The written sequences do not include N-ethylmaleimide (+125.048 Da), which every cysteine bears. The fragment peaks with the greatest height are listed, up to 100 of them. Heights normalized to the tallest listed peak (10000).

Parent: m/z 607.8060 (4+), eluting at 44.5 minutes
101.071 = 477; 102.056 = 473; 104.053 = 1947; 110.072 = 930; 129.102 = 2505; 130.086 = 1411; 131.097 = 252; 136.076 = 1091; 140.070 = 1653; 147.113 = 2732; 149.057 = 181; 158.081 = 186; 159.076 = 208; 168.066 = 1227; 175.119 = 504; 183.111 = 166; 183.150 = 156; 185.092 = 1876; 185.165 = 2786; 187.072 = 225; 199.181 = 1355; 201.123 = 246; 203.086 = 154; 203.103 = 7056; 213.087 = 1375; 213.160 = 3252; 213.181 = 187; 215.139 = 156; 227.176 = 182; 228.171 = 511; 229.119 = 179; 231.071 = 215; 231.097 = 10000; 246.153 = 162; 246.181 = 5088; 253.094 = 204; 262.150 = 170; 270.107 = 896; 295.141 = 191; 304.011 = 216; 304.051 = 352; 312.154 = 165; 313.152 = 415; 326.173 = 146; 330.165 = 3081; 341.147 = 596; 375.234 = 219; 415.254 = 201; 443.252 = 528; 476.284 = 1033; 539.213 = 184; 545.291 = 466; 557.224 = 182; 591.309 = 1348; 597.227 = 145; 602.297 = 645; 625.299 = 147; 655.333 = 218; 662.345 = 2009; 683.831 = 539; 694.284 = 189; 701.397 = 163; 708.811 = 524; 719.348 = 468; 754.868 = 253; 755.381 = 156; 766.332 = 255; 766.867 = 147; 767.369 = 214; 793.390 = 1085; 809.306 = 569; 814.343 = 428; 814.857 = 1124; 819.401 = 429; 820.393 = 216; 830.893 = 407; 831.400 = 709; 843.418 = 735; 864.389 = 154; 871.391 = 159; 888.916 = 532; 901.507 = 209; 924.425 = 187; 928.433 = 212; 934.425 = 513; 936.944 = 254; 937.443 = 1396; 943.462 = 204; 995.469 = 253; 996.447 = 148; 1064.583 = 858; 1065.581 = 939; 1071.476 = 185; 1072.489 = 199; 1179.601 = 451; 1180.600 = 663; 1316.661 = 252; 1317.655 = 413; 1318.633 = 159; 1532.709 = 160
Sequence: no confident match

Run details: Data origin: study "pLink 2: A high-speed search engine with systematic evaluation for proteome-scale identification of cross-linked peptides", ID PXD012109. The origin of the sample is Escherichia coli. Recorded for this sample: material: periplasmic proteins; medium: M9 medium; mixed: unlabeled and 15N-labeled cells; fraction: 7. Enzyme used for proteolysis: trypsin. These are HCD spectra acquired on Q Exactive.